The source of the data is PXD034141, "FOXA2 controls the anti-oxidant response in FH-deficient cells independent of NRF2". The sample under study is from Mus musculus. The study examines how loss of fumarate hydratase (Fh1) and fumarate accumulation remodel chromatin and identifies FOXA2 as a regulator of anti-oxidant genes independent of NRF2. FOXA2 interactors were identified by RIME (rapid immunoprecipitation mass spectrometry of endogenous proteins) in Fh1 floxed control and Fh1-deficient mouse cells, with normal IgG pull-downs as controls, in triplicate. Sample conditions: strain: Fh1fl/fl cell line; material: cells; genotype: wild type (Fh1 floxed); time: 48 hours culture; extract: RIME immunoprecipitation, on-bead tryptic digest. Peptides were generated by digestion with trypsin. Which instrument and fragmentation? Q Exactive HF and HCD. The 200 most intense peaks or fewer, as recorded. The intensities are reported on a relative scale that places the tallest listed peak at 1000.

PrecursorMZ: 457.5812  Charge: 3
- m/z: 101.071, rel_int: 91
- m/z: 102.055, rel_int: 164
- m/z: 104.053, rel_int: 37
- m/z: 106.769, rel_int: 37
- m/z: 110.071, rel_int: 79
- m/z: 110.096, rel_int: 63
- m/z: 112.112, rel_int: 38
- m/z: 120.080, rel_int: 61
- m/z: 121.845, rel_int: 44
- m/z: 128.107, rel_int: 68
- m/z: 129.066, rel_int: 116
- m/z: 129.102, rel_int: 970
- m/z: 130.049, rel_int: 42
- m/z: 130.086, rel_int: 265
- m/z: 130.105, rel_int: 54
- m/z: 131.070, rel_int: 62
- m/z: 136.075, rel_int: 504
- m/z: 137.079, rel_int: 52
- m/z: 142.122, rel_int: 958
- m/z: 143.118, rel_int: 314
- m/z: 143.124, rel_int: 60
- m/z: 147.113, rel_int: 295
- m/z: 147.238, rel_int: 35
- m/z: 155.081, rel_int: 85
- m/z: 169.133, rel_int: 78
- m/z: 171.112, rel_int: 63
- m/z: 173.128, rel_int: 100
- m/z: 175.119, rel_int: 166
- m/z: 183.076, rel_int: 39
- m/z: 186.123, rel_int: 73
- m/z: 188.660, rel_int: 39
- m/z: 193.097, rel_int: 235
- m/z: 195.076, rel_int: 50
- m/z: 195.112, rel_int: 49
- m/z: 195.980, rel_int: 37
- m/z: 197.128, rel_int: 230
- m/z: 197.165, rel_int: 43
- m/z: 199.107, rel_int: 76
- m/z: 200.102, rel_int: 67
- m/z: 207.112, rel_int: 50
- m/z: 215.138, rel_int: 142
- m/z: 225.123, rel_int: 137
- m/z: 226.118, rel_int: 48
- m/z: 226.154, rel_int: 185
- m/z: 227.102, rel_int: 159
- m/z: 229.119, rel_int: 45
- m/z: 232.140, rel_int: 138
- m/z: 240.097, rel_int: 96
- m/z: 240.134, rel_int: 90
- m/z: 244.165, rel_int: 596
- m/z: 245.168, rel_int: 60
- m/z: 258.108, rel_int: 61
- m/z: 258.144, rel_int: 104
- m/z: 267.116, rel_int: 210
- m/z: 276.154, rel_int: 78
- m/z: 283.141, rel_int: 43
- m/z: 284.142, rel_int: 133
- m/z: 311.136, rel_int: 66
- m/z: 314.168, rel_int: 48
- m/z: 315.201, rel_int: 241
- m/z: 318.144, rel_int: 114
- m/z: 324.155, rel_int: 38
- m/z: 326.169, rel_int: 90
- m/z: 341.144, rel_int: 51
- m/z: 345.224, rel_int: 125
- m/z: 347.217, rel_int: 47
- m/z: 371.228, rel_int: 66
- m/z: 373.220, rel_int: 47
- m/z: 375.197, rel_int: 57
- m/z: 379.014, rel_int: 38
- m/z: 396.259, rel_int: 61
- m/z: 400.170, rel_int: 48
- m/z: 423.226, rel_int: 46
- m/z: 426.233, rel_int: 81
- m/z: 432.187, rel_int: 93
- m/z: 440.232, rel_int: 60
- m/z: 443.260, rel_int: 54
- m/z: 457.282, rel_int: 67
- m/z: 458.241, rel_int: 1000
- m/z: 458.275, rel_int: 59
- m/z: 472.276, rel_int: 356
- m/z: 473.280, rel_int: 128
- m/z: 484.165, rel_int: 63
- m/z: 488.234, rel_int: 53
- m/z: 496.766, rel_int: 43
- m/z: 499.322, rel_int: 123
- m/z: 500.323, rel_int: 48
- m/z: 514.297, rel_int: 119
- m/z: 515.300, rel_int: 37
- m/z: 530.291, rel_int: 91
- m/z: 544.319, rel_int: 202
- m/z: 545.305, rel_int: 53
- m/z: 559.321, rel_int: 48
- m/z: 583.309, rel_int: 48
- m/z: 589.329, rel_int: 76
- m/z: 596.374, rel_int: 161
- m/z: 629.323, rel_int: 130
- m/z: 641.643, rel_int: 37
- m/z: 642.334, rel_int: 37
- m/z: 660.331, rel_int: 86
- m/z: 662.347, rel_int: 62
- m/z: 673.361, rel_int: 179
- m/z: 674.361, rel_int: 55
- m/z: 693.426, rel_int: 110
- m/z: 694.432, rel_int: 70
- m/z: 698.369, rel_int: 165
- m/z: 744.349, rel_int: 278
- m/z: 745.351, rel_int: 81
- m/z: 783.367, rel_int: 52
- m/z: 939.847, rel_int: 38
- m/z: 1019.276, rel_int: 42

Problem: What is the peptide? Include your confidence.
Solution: KIPGYNPEPVEK (near certain, 98%)

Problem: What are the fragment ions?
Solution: {"147.113": "y1", "276.154": "y2", "472.276": "y4", "698.369": "y6", "396.259": "b4", "559.321": "b5", "673.361": "b6", "129.102": "y1-H2O", "130.086": "y1-NH3", "258.144": "y2-H2O", "583.309": "y5-H2O", "102.055": "immonium E", "136.075": "immonium Y", "130.105": "y1-H2O isotope", "137.079": "immonium Y isotope", "473.280": "y4 isotope", "674.361": "b6 isotope"}

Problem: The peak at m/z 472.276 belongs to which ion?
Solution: m/z: 472.276 | Ion: y4 | Description: the last 4 residues (PVEK), charge 1+

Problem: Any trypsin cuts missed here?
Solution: Yes; the enzyme missed 1, after K1.